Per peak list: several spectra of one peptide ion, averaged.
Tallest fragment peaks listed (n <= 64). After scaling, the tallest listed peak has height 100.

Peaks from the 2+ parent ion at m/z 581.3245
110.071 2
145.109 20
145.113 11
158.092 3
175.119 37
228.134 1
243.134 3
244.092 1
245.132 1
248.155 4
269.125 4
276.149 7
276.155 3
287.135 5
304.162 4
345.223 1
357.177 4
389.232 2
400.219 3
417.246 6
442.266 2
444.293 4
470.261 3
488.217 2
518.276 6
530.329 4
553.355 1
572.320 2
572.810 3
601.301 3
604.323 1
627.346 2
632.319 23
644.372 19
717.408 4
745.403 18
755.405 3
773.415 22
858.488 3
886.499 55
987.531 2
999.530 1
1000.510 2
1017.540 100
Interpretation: [iTRAQ4plex]-MLENIIER 0.99
Modified residues: an iTRAQ 4-plex tag on the N-terminus; Formula: C47[13C]3H88N13[15N]O15S; Theoretical neutral mass: 1160.6345 Da; Intensity explained: 66%
Peak labels:
145.109: whole tag
158.092: y1-NH3
175.119: y1
228.134: internal-NI
243.134: internal-LE
244.092: internal-EN
248.155: a1
276.149: b1
287.135: y2-NH3
304.162: y2
357.177: internal-LEN
389.232: b2
400.219: y3-NH3
417.246: y3
470.261: internal-LENI
518.276: b3
530.329: y4
572.320: p-H2O++
572.810: p-NH3++
604.323: a4
627.346: y5-NH3
632.319: b4
644.372: y5
717.408: a5
745.403: b5
755.405: y6-H2O
773.415: y6
858.488: b6
886.499: y7
987.531: b7

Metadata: The sample is from Plasmodium falciparum. Ions fragmented via HCD.